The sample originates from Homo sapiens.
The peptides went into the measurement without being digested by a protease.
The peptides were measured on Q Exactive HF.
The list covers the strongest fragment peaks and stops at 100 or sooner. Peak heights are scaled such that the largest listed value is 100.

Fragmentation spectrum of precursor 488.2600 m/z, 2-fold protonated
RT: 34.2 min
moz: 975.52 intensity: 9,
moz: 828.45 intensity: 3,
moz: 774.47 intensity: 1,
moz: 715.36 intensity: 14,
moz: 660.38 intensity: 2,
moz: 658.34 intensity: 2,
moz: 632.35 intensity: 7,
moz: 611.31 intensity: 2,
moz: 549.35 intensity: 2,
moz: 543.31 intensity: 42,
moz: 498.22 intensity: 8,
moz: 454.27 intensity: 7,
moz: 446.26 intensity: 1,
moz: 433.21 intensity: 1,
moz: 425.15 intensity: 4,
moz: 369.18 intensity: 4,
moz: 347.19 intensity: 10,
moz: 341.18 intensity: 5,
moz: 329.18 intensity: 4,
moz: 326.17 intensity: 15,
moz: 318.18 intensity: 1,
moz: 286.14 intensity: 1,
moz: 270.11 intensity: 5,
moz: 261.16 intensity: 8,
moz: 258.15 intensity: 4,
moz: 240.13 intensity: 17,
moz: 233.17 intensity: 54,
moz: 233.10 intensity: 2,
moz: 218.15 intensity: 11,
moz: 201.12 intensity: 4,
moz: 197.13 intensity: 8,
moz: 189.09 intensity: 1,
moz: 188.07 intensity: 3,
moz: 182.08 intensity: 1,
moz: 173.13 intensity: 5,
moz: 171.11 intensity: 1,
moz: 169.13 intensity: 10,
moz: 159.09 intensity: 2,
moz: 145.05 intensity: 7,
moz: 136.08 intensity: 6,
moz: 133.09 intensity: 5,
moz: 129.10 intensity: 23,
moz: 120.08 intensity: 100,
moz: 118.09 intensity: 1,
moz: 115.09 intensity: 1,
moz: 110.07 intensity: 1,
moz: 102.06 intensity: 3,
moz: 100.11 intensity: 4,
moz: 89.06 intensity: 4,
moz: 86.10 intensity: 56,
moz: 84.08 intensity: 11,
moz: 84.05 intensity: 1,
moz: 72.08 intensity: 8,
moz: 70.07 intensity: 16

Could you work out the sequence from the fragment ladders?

Neutral precursor mass: 974.505 Da, from m/z 488.2600 at charge 2+.

From a start of water plus a proton (19.018), the y ions read from the C-terminal end:
y2 218.15: +199.13 = tentatively A + K, order unknown
y3 347.19: +129.04 = E
y4 446.26: +99.07 = V
y5 543.31: +97.05 = P
y6 658.34: +115.03 = D
y7 715.36: +57.02 = G
y8 828.45: +113.09 = L/I
MH+ exceeds the last y ion by 147.06, corresponding to F

Series: b; read from: N-terminus; start: a proton (1.007):
b2 261.16: +260.15 = tentatively F + L/I, order unknown
b3 318.18: +57.02 = G
b4 433.21: +115.03 = D

Putting the steps together: FLGDPVE(199.13 Da). This is not a full sequence. Each L may be isoleucine.

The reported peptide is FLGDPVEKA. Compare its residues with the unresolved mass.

KA accounts for the 199.13 gap (calc. 199.132).
Calculated mass 974.507 Da; observed 974.505 Da.

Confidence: 0.99
Fragment matches:
- 218.15: y2
- 347.19: y3
- 446.26: y4
- 543.31: y5
- 658.34: y6
- 715.36: y7
- 828.45: y8
- 261.16: b2
- 318.18: b3
- 433.21: b4
- 201.12: y2-NH3
- 329.18: y3-H2O
- 233.17: a2
- 975.52: parent
- 169.13: int. PV-CO
- 171.11: int. LG
- 197.13: int. PV
- 240.13: int. EK-H2O
- 258.15: int. EK
- 270.11: int. GDP
- 286.14: int. LGD
- 326.17: int. PVE
- 369.18: int. GDPV
- 454.27: int. PVEK
- 70.07: imm(P)
- 72.08: imm(V)
- 84.05: imm(E-H2O)
- 84.08: imm(K-NH3)
- 86.10: imm(L/I)
- 102.06: imm(E)
- 120.08: imm(F)